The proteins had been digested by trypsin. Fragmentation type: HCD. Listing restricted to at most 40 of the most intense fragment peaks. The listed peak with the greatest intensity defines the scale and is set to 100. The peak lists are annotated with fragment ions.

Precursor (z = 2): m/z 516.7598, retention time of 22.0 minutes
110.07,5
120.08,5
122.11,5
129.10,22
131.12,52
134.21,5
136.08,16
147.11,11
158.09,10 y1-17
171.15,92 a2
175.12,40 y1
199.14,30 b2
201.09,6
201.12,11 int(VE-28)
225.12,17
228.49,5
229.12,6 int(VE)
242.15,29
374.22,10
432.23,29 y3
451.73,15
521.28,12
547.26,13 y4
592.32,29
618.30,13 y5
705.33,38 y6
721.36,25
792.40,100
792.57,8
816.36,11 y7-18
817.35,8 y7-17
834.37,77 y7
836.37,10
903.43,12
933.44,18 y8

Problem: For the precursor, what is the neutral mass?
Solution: Evaluating 2 × (m/z − 1.00728) gives 1031.505 Da.

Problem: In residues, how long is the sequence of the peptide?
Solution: 9 residues long.

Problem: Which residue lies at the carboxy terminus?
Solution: It is arginine (R).

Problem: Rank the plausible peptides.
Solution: VVESADAWR (prob. 0.99)